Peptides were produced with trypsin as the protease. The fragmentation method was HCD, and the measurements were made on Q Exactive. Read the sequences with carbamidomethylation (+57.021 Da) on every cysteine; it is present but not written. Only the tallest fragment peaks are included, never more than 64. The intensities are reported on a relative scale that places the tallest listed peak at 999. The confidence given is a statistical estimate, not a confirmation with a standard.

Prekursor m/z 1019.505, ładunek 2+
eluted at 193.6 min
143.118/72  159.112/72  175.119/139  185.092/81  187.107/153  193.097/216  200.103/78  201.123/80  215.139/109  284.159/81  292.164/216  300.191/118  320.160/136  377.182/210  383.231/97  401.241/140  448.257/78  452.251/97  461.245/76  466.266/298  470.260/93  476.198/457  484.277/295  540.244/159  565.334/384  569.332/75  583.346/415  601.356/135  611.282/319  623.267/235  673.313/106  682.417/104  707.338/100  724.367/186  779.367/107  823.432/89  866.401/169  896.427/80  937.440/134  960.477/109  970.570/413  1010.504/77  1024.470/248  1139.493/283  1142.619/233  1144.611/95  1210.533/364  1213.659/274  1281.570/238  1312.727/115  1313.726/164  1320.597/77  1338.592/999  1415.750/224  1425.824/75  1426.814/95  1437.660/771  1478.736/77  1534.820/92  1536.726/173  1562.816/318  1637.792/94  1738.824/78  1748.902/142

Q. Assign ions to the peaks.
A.
  159.112 a2
  185.092 int(PS)
  187.107 b2
  200.103 int(GAA)
  201.123 int(TV)
  215.139 int(IT)
  300.191 b3
  383.231 b4-18
  401.241 b4
  476.198 y5
  484.277 b5-18
  583.346 b6-18
  601.356 b6
  623.267 y6
  682.417 b7-18
  779.367 y7
  866.401 y8
  937.440 y9
  1010.504 precursor-18^2
  1024.470 y10
  1139.493 y11
  1210.533 y12
  1281.570 y13
  1338.592 y14
  1415.750 b15
  1437.660 y15
  1534.820 a16
  1536.726 y16
  1562.816 b16
  1738.824 y18

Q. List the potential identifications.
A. SVITTVVGAADSASRFPSASD (0.99)

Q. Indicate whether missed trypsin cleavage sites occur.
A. Missed sites: 1, after R15.

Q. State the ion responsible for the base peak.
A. The ion at m/z 1338.592 is y14, corresponding to the last 14 residues (GAADSASRFPSASD), charge 1+.

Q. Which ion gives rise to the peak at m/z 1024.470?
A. m/z: 1024.470 | Ion: y10 | Description: the last 10 residues (SASRFPSASD), charge 1+

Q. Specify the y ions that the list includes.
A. y5, y6, y7, y8, y9, y10, y11, y12, y13, y14, y15, y16 and y18.